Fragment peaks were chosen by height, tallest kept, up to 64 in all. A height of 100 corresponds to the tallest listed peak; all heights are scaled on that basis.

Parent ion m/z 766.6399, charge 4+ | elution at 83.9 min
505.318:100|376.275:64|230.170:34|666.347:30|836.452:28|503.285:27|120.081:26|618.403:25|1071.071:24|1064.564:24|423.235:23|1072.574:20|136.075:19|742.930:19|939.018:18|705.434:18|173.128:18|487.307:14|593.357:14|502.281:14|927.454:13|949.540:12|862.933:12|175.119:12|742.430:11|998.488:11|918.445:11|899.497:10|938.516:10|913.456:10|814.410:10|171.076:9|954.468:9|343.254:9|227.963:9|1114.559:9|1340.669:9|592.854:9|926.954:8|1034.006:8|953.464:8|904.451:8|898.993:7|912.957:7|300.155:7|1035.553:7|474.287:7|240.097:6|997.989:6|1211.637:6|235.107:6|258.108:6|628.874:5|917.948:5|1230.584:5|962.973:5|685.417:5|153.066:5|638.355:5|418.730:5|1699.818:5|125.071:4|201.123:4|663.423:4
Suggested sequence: [TMT6plex]-LC[Carbamidomethyl]YVALDFEQE[Carbamidomethyl]MATAAASTSLEK[TMT6plex] [55%] or [TMT6plex]-LC[Carbamidomethyl]YVALDFEQEM[Carbamidomethyl]ATAAASTSLEK[TMT6plex] [10%] or [TMT6plex]-LC[Carbamidomethyl]YVALDFE[Carbamidomethyl]QEMATAAASTSLEK[TMT6plex] [10%]
Positional isomers that this scan does not fully resolve.
Measured neutral mass: 3062.530 Da
Fragment ions (top candidate):
120.08 → F immonium
136.08 → Y immonium
173.13 → internal SL-CO
201.12 → internal SL
230.17 → intact tag
240.10 → internal EQ-H2O
258.11 → internal EQ
300.16 → internal ALD
343.25 → b1
376.28 → y1
487.31 → y2-H2O
503.29 → b2
505.32 → y2
618.40 → y3
638.36 → a3
666.35 → b3
705.43 → y4
836.45 → b5
917.95 → y15-H2O(2+)
918.45 → y15-NH3(2+)
926.95 → y15(2+)
927.45 → y15(2+) iso1
949.54 → b6
1064.56 → b7
1114.56 → y18(2+)
1211.64 → b8
1340.67 → b9

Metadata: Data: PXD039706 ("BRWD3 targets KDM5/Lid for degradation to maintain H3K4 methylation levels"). The sample derives from Drosophila melanogaster. Conditions of this sample: material: embryos; time: 18-24 h after egg laying; extract: anti-HA immunoprecipitation; mixed conditions: BRWD3-HA IP and Oregon-R control IP, 3 replicates each. The digestion used trypsin. MS/MS on Orbitrap Fusion, fragmentation by HCD.